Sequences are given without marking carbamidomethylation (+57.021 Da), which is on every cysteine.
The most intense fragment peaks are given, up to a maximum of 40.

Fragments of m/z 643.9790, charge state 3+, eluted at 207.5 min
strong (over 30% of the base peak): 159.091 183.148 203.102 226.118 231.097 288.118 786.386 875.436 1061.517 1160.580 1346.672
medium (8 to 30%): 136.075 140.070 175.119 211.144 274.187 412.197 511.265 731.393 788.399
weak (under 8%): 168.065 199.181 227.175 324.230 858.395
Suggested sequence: TEGAPQWVWSTFEHVR
Confidence: 99%
Modified residues: none | Elemental formula: C89H124N24O25 | Calculated mass: 1928.9169 Da | Precursor error: -0.9 ppm | Bond coverage: 10 of 15 | Taxon: Pseudomonas putida | Observed mass: 1928.915 Da | Residues the ladder does not order: T1-E2, P5-Q6, T11-H14
Ions assigned: 159.09 is immonium W; 175.12 is y1; 203.10 is a2; 226.12 is internal PQ; 231.10 is b2; 274.19 is y2; 288.12 is b3; 412.20 is internal PQW; 511.27 is internal PQWV; 786.39 is y12++; 788.40 is y6; 875.44 is y7; 1061.52 is y8; 1160.58 is y9; 1346.67 is y10

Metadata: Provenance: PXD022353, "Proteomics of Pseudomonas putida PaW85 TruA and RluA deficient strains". Material from Pseudomonas putida KT2440 was analysed. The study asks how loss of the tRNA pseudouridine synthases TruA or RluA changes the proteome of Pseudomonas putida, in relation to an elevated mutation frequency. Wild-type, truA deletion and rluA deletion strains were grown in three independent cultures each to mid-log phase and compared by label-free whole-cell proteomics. Sample conditions: strain: PaW85 (KT2440 isogenic); material: whole cells; genotype: truA deletion; medium: M9 glucose + casamino acids; time: mid-log phase. The protease here was trypsin. The peptides were measured on LTQ Orbitrap XL.